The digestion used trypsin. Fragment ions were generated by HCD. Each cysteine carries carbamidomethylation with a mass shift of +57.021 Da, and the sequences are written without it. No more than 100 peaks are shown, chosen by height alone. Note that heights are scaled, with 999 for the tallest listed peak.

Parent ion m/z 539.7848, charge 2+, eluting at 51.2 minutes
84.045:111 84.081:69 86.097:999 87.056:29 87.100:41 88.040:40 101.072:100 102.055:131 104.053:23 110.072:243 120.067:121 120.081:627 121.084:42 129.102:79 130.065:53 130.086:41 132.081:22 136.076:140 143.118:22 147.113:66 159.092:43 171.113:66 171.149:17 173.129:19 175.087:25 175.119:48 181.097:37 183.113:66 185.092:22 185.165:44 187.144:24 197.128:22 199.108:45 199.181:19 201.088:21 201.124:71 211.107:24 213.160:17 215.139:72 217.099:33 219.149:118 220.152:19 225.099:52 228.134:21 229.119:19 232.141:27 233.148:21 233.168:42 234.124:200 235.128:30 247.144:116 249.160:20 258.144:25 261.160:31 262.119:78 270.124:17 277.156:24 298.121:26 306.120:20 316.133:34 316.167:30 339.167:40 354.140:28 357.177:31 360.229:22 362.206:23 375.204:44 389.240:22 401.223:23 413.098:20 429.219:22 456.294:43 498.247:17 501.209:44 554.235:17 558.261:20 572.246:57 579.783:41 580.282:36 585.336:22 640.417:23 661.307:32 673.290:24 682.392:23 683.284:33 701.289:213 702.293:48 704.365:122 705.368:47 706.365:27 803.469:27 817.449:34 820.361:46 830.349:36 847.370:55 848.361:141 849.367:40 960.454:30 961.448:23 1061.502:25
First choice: NFLPSMLEK - 99%
Molecular formula: C49H79N11O14S | Mass error: +2.0 ppm | Backbone bonds with an ion: 4 of 8 | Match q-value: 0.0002 | Observed mass: 1077.555 Da
Annotation:
ion	m/z
y1	147.11
y3	389.24
y6	704.37
y7	817.45
b2	262.12
b3	375.20
y1-H2O	129.10
y1-NH3	130.09
y2-H2O	258.14
a1	87.06
a2	234.12
internal-PSM-H2O	298.12
internal-PSM	316.13
internal-LPSM	429.22
internal-PSMLE	558.26
imm(E-H2O)	84.05
imm(K-NH3)	84.08
imm(L/I)	86.10
imm(E)	102.06
imm(M)	104.05
imm(F)	120.08
imm(L/I) isotope	87.10
imm(F) isotope	121.08
a2 isotope	235.13
y6 isotope	705.37
y6 2nd isotope	706.37
Probably co-isolated: VFIVPTLGEYHEGR, charge 3, m/z 539.62; its peaks: y1 175.12, y2 232.14, b2 247.14, b3 360.23, y5 661.31, y7 847.37, y8 960.45, y9 1061.50